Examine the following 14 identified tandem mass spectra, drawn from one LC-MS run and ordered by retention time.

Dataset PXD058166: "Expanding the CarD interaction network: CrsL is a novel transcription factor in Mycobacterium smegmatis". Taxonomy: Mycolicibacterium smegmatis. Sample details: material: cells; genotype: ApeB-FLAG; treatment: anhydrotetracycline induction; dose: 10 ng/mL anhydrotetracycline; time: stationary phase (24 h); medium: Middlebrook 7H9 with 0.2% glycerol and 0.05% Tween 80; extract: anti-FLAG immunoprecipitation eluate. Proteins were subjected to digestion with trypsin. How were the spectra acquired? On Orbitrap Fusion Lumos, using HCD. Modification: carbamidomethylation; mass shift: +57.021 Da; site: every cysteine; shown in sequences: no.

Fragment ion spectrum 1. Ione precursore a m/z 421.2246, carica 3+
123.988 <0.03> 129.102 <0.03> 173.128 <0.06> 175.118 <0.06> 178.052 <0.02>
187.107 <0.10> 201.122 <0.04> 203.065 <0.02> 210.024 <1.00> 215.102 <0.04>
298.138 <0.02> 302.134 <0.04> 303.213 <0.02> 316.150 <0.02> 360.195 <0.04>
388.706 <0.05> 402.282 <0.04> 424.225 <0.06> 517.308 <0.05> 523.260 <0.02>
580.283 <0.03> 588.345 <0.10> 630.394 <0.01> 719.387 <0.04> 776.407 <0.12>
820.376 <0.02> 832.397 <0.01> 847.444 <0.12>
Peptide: LSDVAGMADVKR, 0.99
Calculated monoisotopic mass: 1260.6496 Da; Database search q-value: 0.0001
Peak labels:
* 175.12 = y(1)
* 303.21 = y(2)
* 402.28 = y(3)
* 517.31 = y(4)
* 588.35 = y(5)
* 719.39 = y(6)
* 360.20 = y(6)++
* 776.41 = y(7)
* 388.71 = y(7)++
* 847.44 = y(8)
* 424.23 = y(8)++
* 201.12 = b(2)
* 316.15 = b(3)
* 298.14 = b(3)-H2O
* 173.13 = a(2)
* 302.13 = int SDV

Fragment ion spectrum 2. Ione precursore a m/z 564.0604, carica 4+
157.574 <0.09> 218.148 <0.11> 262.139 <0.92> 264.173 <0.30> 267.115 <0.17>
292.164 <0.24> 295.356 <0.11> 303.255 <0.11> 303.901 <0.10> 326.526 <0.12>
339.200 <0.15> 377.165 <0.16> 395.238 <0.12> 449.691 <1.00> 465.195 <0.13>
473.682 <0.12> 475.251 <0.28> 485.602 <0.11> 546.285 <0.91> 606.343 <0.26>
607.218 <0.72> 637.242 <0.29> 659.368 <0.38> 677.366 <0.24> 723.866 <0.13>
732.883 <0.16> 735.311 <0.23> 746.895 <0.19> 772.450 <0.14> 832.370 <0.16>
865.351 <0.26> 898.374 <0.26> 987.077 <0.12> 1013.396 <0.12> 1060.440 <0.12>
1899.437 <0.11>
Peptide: EAAIKQAEGQKQAQILAAEGAK, 0.90
Calculated monoisotopic mass: 2252.2125 Da; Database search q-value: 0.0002
Peak labels:
* 218.15 = y(2)
* 475.25 = y(5)
* 546.29 = y(6)
* 659.37 = y(7)
* 772.45 = y(8)

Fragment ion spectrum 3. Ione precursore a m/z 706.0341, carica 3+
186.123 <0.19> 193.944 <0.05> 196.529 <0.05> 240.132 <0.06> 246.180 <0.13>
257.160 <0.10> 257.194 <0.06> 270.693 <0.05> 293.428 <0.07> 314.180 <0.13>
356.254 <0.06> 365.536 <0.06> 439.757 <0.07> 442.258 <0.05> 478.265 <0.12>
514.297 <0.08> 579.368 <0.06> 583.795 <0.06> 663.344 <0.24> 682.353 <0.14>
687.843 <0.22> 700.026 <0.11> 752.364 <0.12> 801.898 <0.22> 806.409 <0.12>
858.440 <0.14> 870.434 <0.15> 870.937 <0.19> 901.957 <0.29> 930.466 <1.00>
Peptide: AGKGSLVEMRPDDLAAQMVK, 0.90
Calculated monoisotopic mass: 2115.0816 Da; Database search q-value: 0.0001
Peak labels:
* 246.18 = y(2)
* 687.84 = y(12)++
* 752.36 = y(13)++
* 801.90 = y(14)++
* 858.44 = y(15)++
* 901.96 = y(16)++
* 930.47 = y(17)++
* 663.34 = y(18)+++
* 682.35 = y(19)+++
* 257.16 = b(3)
* 314.18 = b(4)
* 514.30 = b(6)
* 806.41 = b(16)++
* 870.43 = b(17)++
* 240.13 = b(3)-NH3
* 700.03 = p-H2O+++
* 186.12 = int GK
* 870.94 = b(17)++ isotope

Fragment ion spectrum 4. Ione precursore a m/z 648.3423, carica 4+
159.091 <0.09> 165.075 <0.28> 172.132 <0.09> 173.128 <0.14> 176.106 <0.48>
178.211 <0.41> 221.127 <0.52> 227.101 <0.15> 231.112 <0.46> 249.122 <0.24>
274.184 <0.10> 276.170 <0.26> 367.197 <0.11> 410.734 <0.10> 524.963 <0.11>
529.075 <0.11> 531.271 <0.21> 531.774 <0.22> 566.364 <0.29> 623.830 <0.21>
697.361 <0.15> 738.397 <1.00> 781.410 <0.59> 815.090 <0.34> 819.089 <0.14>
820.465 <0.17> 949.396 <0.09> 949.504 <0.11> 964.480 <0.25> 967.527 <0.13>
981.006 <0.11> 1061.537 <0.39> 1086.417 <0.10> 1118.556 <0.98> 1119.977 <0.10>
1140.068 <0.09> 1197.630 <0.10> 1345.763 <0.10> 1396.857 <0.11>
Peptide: FTEPRPGDVVVFKGPPSWNIGYK, 0.90
Calculated monoisotopic mass: 2589.3380 Da; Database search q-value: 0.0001
Peak labels:
* 367.20 = y(3)
* 964.48 = y(8)
* 1061.54 = y(9)
* 531.27 = y(9)++
* 1118.56 = y(10)
* 623.83 = y(11)++
* 697.36 = y(12)++
* 738.40 = y(20)+++
* 781.41 = y(21)+++
* 815.09 = y(22)+++
* 249.12 = b(2)
* 1197.63 = b(11)
* 231.11 = b(2)-H2O
* 221.13 = a(2)
* 227.10 = int EP
* 276.17 = int FK
* 159.09 = Imm-W
* 531.77 = y(9)++ isotope

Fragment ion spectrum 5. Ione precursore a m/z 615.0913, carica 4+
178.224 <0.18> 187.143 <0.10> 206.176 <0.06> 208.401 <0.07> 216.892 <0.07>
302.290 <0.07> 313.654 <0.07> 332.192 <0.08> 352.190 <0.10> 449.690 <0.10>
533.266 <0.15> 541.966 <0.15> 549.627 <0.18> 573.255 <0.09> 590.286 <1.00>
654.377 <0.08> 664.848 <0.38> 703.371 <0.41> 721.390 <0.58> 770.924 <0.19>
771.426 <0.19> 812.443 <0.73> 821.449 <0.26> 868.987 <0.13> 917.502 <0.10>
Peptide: ALHGVSLVVHEGELVTLLGSNGAGK, 0.90
Calculated monoisotopic mass: 2456.3387 Da; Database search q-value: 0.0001
Peak labels:
* 332.19 = y(4)
* 533.27 = y(6)
* 590.29 = y(7)
* 703.37 = y(8)
* 352.19 = y(8)++
* 917.50 = y(10)
* 664.85 = b(13)++
* 721.39 = b(14)++
* 770.92 = b(15)++
* 821.45 = b(16)++
* 573.26 = y(7)-NH3
* 812.44 = b(16)-H2O++
* 868.99 = b(17)-H2O++
* 771.43 = b(15)++ isotope

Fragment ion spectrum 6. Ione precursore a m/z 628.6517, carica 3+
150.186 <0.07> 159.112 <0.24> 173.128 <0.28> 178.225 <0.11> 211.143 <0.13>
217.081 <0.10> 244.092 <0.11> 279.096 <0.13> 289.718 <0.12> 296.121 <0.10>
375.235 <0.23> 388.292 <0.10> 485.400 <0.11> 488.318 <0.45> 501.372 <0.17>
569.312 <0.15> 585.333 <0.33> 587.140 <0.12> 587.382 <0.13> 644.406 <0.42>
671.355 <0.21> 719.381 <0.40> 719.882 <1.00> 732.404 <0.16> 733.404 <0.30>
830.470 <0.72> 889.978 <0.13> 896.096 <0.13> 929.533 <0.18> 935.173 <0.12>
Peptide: YDLSEPYSVGEGVIVTR, 0.90
Calculated monoisotopic mass: 1882.9313 Da; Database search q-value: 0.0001
Peak labels:
* 375.24 = y(3)
* 488.32 = y(4)
* 587.38 = y(5)
* 644.41 = y(6)
* 830.47 = y(8)
* 929.53 = y(9)
* 279.10 = b(2)
* 244.09 = int GEG

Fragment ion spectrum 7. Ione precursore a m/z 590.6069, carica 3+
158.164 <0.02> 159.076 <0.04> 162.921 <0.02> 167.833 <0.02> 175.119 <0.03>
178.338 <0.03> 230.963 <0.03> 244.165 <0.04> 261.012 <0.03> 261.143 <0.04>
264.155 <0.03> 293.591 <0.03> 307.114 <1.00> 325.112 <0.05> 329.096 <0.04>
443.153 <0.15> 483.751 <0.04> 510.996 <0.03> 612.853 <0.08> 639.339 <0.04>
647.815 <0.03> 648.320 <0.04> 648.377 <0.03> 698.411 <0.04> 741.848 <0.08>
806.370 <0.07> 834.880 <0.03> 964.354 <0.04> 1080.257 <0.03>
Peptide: TGEGMEAWYDWLRR, 0.90
Calculated monoisotopic mass: 1768.7991 Da; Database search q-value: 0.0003
Peak labels:
* 175.12 = y(1)
* 647.82 = y(9)++
* 741.85 = y(11)++
* 806.37 = y(12)++
* 834.88 = y(13)++
* 159.08 = b(2)
* 648.32 = y(9)++ isotope

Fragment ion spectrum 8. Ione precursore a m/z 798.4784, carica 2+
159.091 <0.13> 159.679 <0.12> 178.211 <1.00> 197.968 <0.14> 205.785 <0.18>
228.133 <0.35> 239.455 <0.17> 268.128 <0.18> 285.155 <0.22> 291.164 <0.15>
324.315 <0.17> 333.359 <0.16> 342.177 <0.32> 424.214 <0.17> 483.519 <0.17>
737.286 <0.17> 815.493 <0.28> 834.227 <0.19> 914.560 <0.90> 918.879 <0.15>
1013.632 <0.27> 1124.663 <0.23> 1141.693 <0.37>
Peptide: INGAVQVVGGLLLASGK, 0.90
Calculated monoisotopic mass: 1594.9406 Da; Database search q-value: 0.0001
Peak labels:
* 291.16 = y(3)
* 815.49 = y(9)
* 914.56 = y(10)
* 1013.63 = y(11)
* 1141.69 = y(12)
* 228.13 = b(2)
* 285.16 = b(3)
* 1124.66 = y(12)-NH3
* 268.13 = b(3)-NH3
* 342.18 = int NGAV

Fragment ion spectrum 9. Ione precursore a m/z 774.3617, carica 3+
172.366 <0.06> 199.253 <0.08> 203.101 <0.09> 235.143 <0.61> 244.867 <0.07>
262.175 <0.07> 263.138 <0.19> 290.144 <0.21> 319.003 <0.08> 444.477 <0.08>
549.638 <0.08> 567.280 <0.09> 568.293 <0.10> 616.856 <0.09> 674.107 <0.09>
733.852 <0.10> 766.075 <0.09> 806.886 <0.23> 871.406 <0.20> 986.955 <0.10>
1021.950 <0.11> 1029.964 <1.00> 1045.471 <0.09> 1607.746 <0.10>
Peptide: YVSTEEFTNDFINSLRDDR, 0.90
Calculated monoisotopic mass: 2320.0608 Da; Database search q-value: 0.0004
Peak labels:
* 290.14 = y(2)
* 568.29 = y(9)++
* 806.89 = y(13)++
* 871.41 = y(14)++
* 1029.96 = y(17)++
* 263.14 = b(2)
* 235.14 = a(2)

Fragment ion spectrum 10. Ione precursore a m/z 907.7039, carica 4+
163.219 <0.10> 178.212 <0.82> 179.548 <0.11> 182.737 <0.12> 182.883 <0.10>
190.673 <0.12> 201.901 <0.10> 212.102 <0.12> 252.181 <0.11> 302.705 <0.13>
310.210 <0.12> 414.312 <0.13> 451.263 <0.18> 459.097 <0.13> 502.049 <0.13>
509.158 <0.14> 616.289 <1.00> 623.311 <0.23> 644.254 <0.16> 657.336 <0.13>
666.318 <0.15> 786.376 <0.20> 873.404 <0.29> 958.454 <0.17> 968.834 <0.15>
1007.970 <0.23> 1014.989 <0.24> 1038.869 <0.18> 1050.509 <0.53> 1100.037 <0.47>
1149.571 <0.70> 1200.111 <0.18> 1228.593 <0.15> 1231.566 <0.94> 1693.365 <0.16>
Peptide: LAGAEAVSLWHADADLHGVDAVVVPGGFSYGDYLR, 0.90
Calculated monoisotopic mass: 3626.7794 Da; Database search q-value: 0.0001
Peak labels:
* 451.26 = y(3)
* 623.31 = y(5)
* 786.38 = y(6)
* 873.40 = y(7)
* 1231.57 = y(11)
* 616.29 = y(11)++
* 1014.99 = b(20)++
* 1050.51 = b(21)++
* 1100.04 = b(22)++
* 1149.57 = b(23)++
* 212.10 = int PGG

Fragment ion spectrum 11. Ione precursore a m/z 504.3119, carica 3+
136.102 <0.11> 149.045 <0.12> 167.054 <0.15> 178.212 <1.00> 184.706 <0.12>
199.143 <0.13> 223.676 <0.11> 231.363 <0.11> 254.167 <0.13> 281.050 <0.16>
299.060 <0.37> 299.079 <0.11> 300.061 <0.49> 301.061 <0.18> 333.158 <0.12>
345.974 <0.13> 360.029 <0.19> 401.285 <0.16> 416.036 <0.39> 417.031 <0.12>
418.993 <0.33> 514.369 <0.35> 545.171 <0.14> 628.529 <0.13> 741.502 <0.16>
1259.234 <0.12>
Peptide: VVLLDETGAVLLLR, 0.90
Calculated monoisotopic mass: 1509.9130 Da; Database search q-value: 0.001
Peak labels:
* 401.29 = y(3)
* 514.37 = y(4)
* 741.50 = y(7)
* 199.14 = b(2)

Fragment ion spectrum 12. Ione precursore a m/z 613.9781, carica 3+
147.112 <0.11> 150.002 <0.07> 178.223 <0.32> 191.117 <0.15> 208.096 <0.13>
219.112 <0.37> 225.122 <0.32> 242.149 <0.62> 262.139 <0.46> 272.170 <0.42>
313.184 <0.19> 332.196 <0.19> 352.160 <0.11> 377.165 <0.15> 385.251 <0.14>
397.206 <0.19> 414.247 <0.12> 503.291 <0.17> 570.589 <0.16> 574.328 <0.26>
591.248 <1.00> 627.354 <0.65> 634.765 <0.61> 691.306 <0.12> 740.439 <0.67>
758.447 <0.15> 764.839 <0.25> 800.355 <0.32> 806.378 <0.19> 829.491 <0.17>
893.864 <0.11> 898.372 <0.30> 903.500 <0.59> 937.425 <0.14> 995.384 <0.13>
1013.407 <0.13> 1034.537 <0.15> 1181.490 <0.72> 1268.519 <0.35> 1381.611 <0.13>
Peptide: QGLASWYMYLNQLPR, 0.90
Calculated monoisotopic mass: 1838.9138 Da; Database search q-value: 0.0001
Peak labels:
* 272.17 = y(2)
* 385.25 = y(3)
* 627.35 = y(5)
* 740.44 = y(6)
* 903.50 = y(7)
* 1034.54 = y(8)
* 806.38 = b(7)
* 937.43 = b(8)
* 242.15 = int GLA

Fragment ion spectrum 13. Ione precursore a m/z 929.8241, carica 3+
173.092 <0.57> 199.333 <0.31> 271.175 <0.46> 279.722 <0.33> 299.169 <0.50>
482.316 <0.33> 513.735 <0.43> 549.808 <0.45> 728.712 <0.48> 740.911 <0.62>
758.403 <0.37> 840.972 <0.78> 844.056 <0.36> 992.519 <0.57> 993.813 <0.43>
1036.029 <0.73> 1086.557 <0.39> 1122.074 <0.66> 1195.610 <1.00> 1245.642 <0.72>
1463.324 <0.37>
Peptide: AGAVVFATSGMDSLPSPLPTALREMIR, 0.90
Calculated monoisotopic mass: 2786.4459 Da; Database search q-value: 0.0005
Peak labels:
* 740.91 = y(13)++
* 840.97 = y(15)++
* 992.52 = y(18)++
* 1036.03 = y(19)++
* 1086.56 = y(20)++
* 1122.07 = y(21)++
* 1195.61 = y(22)++
* 299.17 = b(4)
* 271.18 = y(2)-NH3
* 173.09 = int AT

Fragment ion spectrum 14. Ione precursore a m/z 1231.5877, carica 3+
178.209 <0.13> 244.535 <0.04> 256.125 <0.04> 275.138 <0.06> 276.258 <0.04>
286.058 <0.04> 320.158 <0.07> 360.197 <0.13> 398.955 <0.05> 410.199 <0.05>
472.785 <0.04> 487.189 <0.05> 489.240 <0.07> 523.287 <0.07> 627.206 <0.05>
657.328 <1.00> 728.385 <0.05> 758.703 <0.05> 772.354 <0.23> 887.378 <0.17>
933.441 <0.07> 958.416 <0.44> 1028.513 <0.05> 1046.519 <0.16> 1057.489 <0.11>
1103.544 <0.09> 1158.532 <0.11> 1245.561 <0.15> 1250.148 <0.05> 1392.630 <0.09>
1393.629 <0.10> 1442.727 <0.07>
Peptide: TAFFGPPSQIGPELGTTNWADIFSTVADDPAEANR, 0.90
Calculated monoisotopic mass: 3691.7431 Da; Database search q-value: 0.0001
Peak labels:
* 360.20 = y(3)
* 489.24 = y(4)
* 657.33 = y(6)
* 772.35 = y(7)
* 887.38 = y(8)
* 958.42 = y(9)
* 1057.49 = y(10)
* 1158.53 = y(11)
* 1245.56 = y(12)
* 1392.63 = y(13)
* 320.16 = b(3)
* 933.44 = b(9)
* 1046.52 = b(10)
* 1103.54 = b(11)
* 1442.73 = b(14)
* 1028.51 = b(10)-H2O
* 410.20 = int PPSQ
* 487.19 = int NWAD
* 523.29 = int PPSQI
* 1393.63 = y(13) isotope